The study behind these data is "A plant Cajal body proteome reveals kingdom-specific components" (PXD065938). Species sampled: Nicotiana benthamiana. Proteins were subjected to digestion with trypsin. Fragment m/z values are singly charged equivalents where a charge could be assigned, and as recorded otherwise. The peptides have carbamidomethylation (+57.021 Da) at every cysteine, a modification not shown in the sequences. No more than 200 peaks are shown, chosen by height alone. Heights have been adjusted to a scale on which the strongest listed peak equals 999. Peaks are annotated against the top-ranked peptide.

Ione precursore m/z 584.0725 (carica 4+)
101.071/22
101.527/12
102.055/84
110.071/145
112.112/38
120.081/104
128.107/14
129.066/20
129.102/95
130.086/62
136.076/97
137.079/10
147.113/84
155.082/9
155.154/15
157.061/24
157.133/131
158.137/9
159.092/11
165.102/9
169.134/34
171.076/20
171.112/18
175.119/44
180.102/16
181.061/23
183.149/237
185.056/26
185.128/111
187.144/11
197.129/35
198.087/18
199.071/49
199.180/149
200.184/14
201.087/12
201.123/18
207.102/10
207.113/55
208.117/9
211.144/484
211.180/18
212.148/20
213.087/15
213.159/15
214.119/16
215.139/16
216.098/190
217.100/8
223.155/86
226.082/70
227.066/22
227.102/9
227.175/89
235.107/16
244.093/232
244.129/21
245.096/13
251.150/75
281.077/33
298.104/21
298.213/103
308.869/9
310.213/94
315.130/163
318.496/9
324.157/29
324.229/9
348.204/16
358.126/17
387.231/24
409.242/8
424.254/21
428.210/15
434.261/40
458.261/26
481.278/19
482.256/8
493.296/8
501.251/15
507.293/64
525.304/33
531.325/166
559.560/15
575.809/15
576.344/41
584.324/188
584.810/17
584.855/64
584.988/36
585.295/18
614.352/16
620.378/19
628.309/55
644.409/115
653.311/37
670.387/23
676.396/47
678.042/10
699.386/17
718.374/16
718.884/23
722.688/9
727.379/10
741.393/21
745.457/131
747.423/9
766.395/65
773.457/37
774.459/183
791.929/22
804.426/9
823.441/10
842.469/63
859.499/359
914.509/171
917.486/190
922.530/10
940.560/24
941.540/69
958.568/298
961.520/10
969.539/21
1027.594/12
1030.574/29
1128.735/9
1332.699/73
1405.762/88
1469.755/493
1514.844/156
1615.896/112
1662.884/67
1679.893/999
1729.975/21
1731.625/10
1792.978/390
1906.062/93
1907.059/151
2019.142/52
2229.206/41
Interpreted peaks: 1679.89 y15, 1469.76 y13, 1792.98 y16, 244.09 b2, 216.10 a2, 914.51 y8, 315.13 b3, 1907.06 y17 isotope, 110.07 imm. H, 1615.90 y15-64, 120.08 imm. F, 298.21 internal AIL, 129.10 y1-18, 1906.06 y17, 1405.76 y13-64, 147.11 y1, 102.06 imm. E, 1332.70 y12, 226.08 b2-18, 130.09 y1-17, 2019.14 y18, 434.26 y4, 653.31 internal PIHGTM[Oxidation], 670.39 y6, 227.07 b2-17, 791.93 y14(2+), 298.10 b3-17, 348.20 internal PIH, 428.21 b4, 245.10 b2 isotope, 1027.59 y9, 823.44 b15-18(2+), 324.23 internal LLP, 217.10 a2 isotope
Candidate peptides: {"NEAILLPIHGTM[Oxidation]IPFHVSTVK": "99%"}
Monoisotopic mass: 2332.2613 Da | Mass error: -0.2 ppm | Precursor neutral mass: 2332.261 Da | Order not shown by the fragments: N1-E2, G10-M12, P14-F15, H16-V17, S18-V20